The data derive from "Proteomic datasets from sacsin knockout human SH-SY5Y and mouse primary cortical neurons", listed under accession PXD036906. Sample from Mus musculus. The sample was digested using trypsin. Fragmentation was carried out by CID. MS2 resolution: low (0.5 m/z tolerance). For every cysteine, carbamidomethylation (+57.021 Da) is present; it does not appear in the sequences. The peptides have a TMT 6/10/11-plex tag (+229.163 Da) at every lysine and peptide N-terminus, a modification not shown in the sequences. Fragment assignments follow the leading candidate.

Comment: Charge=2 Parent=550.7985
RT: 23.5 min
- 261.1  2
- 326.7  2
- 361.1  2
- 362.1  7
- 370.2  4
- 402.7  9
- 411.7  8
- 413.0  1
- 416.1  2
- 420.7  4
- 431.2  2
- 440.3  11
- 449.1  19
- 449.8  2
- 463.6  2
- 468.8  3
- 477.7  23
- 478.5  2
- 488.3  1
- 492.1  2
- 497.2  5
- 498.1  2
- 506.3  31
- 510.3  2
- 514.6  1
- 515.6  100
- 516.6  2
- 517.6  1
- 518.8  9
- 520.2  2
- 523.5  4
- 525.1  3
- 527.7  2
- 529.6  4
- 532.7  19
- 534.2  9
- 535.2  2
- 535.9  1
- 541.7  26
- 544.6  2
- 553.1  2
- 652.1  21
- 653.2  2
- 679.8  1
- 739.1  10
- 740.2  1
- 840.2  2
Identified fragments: 362.1 (y(5)); 449.1 (y(6) +S); 553.1 (b(3) +VSH); 652.1 (b(4) +V); 739.1 (b(5) +S); 840.2 (b(6) +T); 477.7 (b(8)²⁺ +GG); 506.3 (b(9)²⁺ +G); 525.1 (a(3)); 541.7 (precursor-H2O²⁺); 653.2 (b(4) 13C); 740.2 (b(5) 13C)
Leading candidate: VSHVSTGGGA (0.99)
Molecular formula: C43[13C]4H78N13[15N]O16
Calculated mass: 1099.5825 Da
Mass error: -0.0 ppm
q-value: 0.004
Specificity: one end was not made by the enzyme
Order not shown by the fragments: V1-H3